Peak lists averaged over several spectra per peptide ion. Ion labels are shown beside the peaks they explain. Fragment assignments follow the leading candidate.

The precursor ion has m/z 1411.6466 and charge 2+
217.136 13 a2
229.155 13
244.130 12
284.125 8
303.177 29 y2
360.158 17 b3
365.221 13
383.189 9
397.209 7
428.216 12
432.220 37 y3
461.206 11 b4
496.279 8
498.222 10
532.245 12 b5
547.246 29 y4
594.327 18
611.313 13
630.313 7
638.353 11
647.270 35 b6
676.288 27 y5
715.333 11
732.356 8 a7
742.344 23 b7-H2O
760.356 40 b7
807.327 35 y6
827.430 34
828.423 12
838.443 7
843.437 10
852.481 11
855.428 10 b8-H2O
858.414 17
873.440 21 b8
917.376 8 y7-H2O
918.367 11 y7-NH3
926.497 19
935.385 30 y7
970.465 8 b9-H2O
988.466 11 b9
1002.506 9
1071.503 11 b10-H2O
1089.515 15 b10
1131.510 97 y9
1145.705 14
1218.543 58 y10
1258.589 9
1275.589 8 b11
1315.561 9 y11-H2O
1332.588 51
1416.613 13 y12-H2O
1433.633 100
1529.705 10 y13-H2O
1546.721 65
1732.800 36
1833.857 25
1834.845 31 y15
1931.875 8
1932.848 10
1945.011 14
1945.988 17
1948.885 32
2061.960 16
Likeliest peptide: MLDTADLLDTWLTN(+0.98)SPVQMEDEQR
Certainty: near certain
Modified residues: deamidation on N14 | Theoretical neutral mass: 2821.2786 Da | Bond coverage: 17 of 23 | From protein: Uncharacterized protein YebG (yebG, P0ACY9) | Protein positions: 31-54 | Species: Escherichia coli | Order taken from the database: M1-D3, L12-N14, P16-V17, Q23-R24

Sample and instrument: Source species: Escherichia coli. Acquired with HCD fragmentation.